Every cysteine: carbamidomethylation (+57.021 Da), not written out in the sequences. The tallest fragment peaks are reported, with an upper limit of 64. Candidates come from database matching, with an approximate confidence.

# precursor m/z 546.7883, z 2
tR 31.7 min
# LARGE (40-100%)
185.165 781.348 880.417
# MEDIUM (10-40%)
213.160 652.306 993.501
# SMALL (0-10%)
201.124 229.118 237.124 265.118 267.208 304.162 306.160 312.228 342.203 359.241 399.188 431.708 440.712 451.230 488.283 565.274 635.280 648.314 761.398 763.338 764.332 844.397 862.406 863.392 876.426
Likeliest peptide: VLVESNFER (0.99)
Chemical formula: C48H77N13O16
Calculated mass: 1091.5611 Da
Explained intensity: 94%
Bonds covered: 7 of 8
Species: Chaetomium thermophilum
Measured neutral mass: 1091.562 Da
Marked peaks:
880.42 → y7
781.35 → y6
185.17 → a2
213.16 → b2
652.31 → y5
993.50 → y8
763.34 → y6-H2O
201.12 → internal VE-CO
229.12 → internal VE
565.27 → y4
312.23 → b3
862.41 → y7-H2O
863.39 → y7-NH3
440.71 → y7++
431.71 → y7-H2O++
451.23 → y3
304.16 → y2
635.28 → y5-NH3
342.20 → internal LVE

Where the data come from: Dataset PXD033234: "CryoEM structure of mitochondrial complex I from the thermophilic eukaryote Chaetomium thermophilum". The specimen is from Thermochaetoides thermophila. Conditions of this sample: material: purified mitochondrial complex I. enzyme=trypsin. Instrument: Orbitrap Fusion Lumos; fragmentation: HCD.